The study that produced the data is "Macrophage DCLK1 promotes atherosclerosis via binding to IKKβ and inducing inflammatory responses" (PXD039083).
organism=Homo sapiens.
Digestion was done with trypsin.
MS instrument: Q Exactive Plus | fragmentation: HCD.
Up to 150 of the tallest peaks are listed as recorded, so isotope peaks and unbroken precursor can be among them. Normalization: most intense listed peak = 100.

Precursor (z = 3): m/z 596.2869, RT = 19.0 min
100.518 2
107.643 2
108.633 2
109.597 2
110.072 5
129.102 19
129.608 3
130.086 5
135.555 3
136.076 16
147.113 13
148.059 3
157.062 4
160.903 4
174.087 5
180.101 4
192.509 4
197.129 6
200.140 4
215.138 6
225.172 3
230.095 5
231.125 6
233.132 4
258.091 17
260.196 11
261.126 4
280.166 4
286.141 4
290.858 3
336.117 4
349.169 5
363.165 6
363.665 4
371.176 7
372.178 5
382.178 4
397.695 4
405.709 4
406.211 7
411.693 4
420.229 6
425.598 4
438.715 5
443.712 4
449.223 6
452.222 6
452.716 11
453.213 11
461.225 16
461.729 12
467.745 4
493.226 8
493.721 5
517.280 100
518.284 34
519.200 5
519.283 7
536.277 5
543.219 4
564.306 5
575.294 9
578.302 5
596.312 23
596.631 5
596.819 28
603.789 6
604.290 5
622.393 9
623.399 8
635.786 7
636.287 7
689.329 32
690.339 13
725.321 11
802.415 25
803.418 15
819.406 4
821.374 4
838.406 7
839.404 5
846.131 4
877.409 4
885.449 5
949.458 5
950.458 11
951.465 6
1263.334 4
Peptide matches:
  NSKHEELM[Oxidation]LGDPC[Carbamidomethyl]LK (near certain)
Calculated mass: 1785.8390 Da | Explained intensity: 55% | Backbone bonds with an ion: 8 of 14 | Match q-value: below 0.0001 | Organism: Homo sapiens | Order taken from the database: N1-E6, G10-D11
Fragment annotation: 147.113 y1, 260.196 y2, 420.229 y3, 517.280 y4, 689.329 y6, 802.415 y7, 949.458 y8, 725.321 b6, 363.165 b6++, 838.406 b7, 493.226 b8++, 635.786 b11++, 129.102 y1-H2O, 130.086 y1-NH3, 885.449 y8-CH4SO, 449.223 b4-H2O, 821.374 b7-NH3, 174.087 a2, 230.095 internal PC[Carbamidomethyl]-CO, 233.132 internal LM[Oxidation]-CO, 258.091 internal PC[Carbamidomethyl], 261.126 internal LM[Oxidation], 286.141 internal LGD, 371.176 internal PC[Carbamidomethyl]L, 372.178 internal EEL, 110.072 H immonium, 363.665 b6++ isotope, 518.284 y4 isotope, 519.283 y4 2nd isotope, 636.287 b11++ isotope, 690.339 y6 isotope, 803.418 y7 isotope, 839.404 b7 isotope